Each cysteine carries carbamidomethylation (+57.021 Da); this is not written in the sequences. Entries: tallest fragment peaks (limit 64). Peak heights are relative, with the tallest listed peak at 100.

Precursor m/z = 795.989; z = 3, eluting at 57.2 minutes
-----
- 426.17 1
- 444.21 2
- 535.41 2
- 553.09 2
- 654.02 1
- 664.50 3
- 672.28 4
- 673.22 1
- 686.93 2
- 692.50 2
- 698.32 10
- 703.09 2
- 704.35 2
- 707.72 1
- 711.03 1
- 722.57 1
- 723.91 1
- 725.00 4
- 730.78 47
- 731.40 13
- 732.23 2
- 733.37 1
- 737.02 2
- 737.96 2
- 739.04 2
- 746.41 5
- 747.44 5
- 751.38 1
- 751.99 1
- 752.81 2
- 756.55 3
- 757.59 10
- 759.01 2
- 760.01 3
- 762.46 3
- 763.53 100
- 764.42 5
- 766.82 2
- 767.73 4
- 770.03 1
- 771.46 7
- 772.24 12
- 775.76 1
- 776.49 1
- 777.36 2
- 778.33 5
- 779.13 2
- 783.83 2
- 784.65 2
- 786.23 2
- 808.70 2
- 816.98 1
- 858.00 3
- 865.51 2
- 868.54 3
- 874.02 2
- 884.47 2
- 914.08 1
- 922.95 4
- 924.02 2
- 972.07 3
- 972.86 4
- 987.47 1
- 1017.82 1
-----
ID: KGS(ph)AEGS(ph)S(ph)DEEGKLVIDEPAK
How sure: strong
Next best: none
Elemental formula: C89H151N24O46P3 | Monoisotopic mass: 2384.9427 Da | Backbone bonds with an ion: 7 of 20 | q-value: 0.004 | Protein match: Hepatoma-derived growth factor (Hdgf, P51859) | Position in protein: 126-146 | Order not fixed by the main ion series: K1-E5, G6-S7, S8-D9, E10-K13, I16-D17, E18-K21
Peak assignments:
  444.21 y4
  672.28 y6
  771.46 y7
  884.47 y8
  664.50 y12(2+)
  553.09 b5
  777.36 b7
  858.00 b15(2+)
  972.07 b17(2+)
  756.55 y14-98(2+)
  868.54 y16-98(2+)
  922.95 b17-98(2+)
  763.53 prec-98(3+)
  673.22 y6+i

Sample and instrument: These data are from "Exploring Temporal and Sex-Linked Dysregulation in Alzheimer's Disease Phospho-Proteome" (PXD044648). The sample originates from Mus musculus. Sample conditions: material: hippocampus; time: 9 months of age; extract: TiO2-enriched phosphopeptides. Digest: trypsin. Precursors were fragmented using CID; instrument: LTQ Orbitrap Elite. Expect fragment mass errors of up to 0.5 m/z.